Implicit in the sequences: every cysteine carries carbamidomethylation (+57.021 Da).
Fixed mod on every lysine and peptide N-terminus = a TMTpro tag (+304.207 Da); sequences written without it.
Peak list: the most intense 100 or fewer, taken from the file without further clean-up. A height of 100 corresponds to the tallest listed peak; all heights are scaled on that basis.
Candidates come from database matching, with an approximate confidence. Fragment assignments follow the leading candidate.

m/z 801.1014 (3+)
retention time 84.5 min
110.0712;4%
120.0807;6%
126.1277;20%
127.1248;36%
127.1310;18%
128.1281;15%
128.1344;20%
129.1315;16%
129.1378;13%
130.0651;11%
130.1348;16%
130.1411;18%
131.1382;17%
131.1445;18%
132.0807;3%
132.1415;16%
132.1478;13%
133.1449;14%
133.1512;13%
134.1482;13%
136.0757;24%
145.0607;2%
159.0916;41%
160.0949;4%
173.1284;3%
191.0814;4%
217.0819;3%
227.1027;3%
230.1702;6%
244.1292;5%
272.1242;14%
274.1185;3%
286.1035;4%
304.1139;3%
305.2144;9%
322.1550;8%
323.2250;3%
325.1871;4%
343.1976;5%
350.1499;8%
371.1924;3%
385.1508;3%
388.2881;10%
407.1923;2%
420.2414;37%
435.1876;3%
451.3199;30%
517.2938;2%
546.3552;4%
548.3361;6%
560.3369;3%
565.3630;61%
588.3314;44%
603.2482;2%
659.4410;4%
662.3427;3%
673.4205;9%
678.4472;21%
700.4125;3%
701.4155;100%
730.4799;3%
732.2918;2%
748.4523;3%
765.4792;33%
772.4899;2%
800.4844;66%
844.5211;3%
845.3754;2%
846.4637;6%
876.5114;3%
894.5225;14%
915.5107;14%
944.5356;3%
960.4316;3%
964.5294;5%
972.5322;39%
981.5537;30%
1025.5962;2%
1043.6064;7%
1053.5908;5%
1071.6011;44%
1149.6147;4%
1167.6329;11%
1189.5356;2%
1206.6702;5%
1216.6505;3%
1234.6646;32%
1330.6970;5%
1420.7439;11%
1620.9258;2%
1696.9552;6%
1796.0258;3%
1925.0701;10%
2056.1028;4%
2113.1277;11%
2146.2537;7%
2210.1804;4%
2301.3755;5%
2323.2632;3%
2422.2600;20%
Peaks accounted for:
mz,ion
451.3199,y1+
565.3630,y2+
678.4472,y3+
765.4792,y4+
894.5225,y5+
981.5537,y6+
1167.6329,y7+
1330.6970,y8+
420.2414,b1+
517.2938,b2+
588.3314,b3+
701.4155,b4+
915.5107,b6+
972.5322,b7+
1071.6011,b8+
1234.6646,b9+
1420.7439,b10+
548.3361,y2-NH3+
748.4523,y4-NH3+
876.5114,y5-H2O+
964.5294,y6-NH3+
1149.6147,y7-H2O+
1053.5908,b8-H2O+
1216.6505,b9-H2O+
560.3369,a3+
673.4205,a4+
944.5356,a7+
1043.6064,a8+
1206.6702,a9+
217.0819,int SE
272.1242,int VN(deam)G
274.1185,int WS
286.1035,int SES-H2O
304.1139,int SES
322.1550,int YW-CO
350.1499,int YW
371.1924,int VN(deam)GV
435.1876,int N(deam)GVY
136.0757,imm Y
159.0916,imm W
305.2144,tag ion
126.1277,tag reporter
127.1248,tag reporter
127.1310,tag reporter
128.1281,tag reporter
128.1344,tag reporter
129.1315,tag reporter
129.1378,tag reporter
130.1348,tag reporter
130.1411,tag reporter
131.1382,tag reporter
131.1445,tag reporter
132.1415,tag reporter
132.1478,tag reporter
133.1449,tag reporter
133.1512,tag reporter
134.1482,tag reporter
160.0949,imm W isotope
Candidates:
1) DPAIVN(deam)GVYWSESLNK: 98%
Modifications: deamidation on N6 | Chemical formula: C97[13C]14H171N21[15N]4O33 | Calculated monoisotopic mass: 2400.2822 Da | Matched intensity: 79% | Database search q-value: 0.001 | Organism: Rattus norvegicus | Residues the ladder does not order: V5-N6

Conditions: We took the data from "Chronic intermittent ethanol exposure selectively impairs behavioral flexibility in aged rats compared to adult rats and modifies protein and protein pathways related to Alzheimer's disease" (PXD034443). The sample originates from Rattus norvegicus. Experimental condition: material: hippocampus; time: young adult (8 weeks old at start); tmt mix: ethanol gavage and water gavage rats; fraction: 23. Digestion protease: trypsin. Acquisition instrument: Q Exactive HF.